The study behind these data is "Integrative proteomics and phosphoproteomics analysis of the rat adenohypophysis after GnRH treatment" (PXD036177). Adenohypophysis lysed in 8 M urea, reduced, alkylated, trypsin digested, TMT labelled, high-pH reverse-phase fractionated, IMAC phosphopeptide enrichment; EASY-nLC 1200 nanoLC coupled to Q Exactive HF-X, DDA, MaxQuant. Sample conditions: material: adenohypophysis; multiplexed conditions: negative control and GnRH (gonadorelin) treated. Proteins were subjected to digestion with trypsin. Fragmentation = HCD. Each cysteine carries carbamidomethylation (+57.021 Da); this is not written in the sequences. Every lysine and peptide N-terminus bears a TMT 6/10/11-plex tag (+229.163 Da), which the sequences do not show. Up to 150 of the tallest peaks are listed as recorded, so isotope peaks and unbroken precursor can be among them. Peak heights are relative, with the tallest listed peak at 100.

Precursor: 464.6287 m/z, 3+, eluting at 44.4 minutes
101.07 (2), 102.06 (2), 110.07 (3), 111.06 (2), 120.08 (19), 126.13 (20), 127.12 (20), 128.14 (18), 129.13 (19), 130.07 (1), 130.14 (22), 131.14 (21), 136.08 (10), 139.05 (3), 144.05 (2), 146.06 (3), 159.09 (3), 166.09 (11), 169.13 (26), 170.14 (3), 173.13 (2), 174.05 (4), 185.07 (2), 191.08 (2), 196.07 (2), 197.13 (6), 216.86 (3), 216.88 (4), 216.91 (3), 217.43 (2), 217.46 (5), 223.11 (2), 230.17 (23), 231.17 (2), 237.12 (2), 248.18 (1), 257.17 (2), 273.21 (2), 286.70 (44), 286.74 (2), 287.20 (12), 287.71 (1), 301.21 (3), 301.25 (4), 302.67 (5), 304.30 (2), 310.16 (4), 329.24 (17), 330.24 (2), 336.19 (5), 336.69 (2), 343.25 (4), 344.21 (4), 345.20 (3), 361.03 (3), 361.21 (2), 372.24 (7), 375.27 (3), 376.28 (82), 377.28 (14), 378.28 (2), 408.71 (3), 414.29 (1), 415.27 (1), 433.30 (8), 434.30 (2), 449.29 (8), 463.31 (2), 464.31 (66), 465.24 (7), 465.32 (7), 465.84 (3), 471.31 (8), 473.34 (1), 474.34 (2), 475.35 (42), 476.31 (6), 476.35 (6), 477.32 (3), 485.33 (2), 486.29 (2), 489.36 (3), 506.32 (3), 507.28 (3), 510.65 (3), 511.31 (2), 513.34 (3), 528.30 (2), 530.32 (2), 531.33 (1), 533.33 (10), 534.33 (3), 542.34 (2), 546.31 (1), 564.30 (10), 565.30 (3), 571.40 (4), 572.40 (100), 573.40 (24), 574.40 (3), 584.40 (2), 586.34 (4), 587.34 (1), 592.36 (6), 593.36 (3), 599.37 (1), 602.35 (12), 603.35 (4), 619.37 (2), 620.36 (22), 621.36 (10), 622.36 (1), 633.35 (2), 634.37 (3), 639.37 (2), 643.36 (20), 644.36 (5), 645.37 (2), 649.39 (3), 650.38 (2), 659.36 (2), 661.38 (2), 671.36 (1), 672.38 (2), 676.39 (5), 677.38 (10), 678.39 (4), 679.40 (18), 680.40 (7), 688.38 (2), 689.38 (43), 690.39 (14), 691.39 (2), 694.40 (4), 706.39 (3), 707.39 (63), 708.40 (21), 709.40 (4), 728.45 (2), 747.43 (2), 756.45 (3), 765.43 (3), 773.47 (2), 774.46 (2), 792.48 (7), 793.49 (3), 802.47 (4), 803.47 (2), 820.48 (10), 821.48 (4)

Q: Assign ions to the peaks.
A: 376.28: y1+ | 475.35: y2+ | 572.40: y3+ | 286.70: y3++ | 329.24: b1+ | 476.31: b2+ | 533.33: b3+ | 620.36: b4+ | 707.39: b5+ | 820.48: b6+ | 602.35: b4-H2O+ | 689.38: b5-H2O+ | 802.47: b6-H2O+ | 301.25: a1+ | 592.36: a4+ | 679.40: a5+ | 792.48: a6+ | 169.13: internal PV-CO | 197.13: internal PV | 120.08: Imm-F | 230.17: intact tag | 126.13: reporter | 127.12: reporter | 128.14: reporter | 129.13: reporter | 130.14: reporter | 131.14: reporter | 170.14: internal PV-CO 13C | 231.17: intact tag 13C | 287.20: y3++ 13C | 287.71: y3++ 13C2 | 330.24: b1+ 13C | 377.28: y1+ 13C | 378.28: y1+ 13C2 | 476.35: y2+ 13C | 534.33: b3+ 13C | 573.40: y3+ 13C | 574.40: y3+ 13C2 | 621.36: b4+ 13C | 680.40: a5+ 13C | 690.39: b5-H2O+ 13C | 691.39: b5-H2O+ 13C2 | 708.40: b5+ 13C | 709.40: b5+ 13C2 | 793.49: a6+ 13C | 821.48: b6+ 13C

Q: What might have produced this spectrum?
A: VFGSSLPVK
Match probability: 0.99
Alternative assignments: none close